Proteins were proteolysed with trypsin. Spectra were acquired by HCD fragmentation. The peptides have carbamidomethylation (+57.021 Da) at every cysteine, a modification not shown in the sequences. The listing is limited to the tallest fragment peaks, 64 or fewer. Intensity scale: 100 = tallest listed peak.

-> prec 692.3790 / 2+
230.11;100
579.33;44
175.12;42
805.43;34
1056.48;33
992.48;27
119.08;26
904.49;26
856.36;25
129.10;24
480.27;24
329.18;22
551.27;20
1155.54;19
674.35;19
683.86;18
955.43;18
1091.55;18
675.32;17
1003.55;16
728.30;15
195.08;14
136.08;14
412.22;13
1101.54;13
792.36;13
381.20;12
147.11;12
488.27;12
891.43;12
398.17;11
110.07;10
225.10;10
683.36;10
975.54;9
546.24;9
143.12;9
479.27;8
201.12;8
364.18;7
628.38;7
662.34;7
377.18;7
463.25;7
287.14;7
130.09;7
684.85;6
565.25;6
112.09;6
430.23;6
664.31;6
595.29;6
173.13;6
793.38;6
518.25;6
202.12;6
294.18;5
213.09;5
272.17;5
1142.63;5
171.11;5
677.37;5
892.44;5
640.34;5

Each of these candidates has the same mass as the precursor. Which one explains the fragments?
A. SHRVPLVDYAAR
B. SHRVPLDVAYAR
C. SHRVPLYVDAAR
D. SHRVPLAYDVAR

B fits best.

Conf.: 99%
Ion assignments:
579.33  y5
175.12  y1
805.43  b7
904.49  b8
480.27  b4
683.86  p-NH3^2
1003.55  y9
136.08  imm. Y
381.20  b3
488.27  b9^2
110.07  imm. H
225.10  b2
683.36  p-H2O^2
975.54  b9
479.27  b9-H2O^2
364.18  b3-NH3
463.25  b4-NH3
112.09  imm. R-NH3
1142.63  y10-NH3
640.34  y11-NH3^2
Probably co-isolated: TQVTVQYM[+15.9949]QDR [z=2] - b2 230.11, b3 329.18, b4 430.23, y5 728.30, y6 856.36, y7 955.43, y8 1056.48, y9 1155.54